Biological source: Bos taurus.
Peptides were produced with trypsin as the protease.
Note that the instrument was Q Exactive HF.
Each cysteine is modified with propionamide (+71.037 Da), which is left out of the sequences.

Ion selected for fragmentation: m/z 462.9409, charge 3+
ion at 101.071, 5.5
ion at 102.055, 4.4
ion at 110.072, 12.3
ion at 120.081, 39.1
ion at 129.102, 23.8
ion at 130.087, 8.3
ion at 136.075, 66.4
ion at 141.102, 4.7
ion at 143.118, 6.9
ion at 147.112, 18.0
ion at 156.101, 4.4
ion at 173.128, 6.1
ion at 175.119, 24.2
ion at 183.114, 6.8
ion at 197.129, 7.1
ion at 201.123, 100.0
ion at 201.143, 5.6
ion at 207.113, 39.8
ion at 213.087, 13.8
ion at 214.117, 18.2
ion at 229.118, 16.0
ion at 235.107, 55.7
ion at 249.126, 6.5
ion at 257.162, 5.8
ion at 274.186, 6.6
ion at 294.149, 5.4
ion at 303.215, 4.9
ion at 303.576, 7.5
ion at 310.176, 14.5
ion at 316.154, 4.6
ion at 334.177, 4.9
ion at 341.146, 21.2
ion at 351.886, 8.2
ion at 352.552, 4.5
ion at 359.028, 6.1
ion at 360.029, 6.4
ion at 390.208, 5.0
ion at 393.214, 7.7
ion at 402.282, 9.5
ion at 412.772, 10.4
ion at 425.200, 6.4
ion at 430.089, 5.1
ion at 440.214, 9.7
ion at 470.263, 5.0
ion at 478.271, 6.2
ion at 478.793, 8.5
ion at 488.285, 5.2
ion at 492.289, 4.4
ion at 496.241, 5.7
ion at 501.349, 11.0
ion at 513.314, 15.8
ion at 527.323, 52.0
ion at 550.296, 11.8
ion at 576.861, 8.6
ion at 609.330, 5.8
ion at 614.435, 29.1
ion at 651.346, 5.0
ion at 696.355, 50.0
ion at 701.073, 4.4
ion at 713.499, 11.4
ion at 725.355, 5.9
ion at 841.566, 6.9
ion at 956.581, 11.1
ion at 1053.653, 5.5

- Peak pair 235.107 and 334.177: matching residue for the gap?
  A residue mass of 99.068, that of valine (V), matches the observed gap of 99.070.

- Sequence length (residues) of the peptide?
  Length: 12 residues.

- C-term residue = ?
  R, that is, arginine.

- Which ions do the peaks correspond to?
  101.071,immonium Q
136.075,immonium Y
175.119,y1
207.113,a2
235.107,b2
303.215,y2
334.177,b3
341.146,internal-PDQ
351.886,y9³⁺
402.282,y3
412.772,y7-NH3²⁺
440.214,internal-VPDQ
478.793,y8²⁺
501.349,y4
527.323,y9²⁺
576.861,y10²⁺
614.435,y5
713.499,y6
841.566,y7
956.581,y8
1053.653,y9

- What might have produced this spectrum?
  YAVPDQVLVVKR
Match confidence: 0.99